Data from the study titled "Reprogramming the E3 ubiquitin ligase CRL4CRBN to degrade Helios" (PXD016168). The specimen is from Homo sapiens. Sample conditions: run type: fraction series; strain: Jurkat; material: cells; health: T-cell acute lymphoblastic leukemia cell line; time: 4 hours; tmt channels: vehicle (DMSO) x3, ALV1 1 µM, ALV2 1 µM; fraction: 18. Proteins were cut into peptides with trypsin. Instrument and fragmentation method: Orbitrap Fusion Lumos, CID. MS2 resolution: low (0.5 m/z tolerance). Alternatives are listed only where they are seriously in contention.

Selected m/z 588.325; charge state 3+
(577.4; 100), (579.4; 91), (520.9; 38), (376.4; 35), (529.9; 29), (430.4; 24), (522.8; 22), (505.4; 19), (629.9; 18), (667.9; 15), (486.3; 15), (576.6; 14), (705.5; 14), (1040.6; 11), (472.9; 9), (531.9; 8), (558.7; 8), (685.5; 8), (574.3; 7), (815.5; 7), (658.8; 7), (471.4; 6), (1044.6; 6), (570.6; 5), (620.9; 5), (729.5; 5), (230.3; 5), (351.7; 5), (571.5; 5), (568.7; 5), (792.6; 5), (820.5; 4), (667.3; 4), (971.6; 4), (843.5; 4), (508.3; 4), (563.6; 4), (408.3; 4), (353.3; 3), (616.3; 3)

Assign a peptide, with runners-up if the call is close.
[TMT6plex]-EQELNQSISEK[TMT6plex]
Probability: 99%

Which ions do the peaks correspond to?
577.4 is b(8)-H2O²⁺; 520.9 is b(7)-H2O²⁺; 376.4 is y(1); 529.9 is b(7)²⁺; 505.4 is y(2); 629.9 is b(9)²⁺ or y(9)-H2O²⁺; 486.3 is b(6)²⁺; 705.5 is y(4); 1040.6 is b(7)-H2O; 685.5 is b(10)-H2O²⁺; 620.9 is b(9)-H2O²⁺; 729.5 is b(4); 792.6 is y(5); 971.6 is b(6); 843.5 is b(5); 353.3 is y(4)²⁺; 616.3 is b(3)

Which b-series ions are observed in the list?
b3, b4, b5, b6 and b7.

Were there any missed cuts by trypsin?
Missed sites: 0.

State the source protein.
Thyroid receptor-interacting protein 11 (TRIP11, Q15643), residues 480 to 490.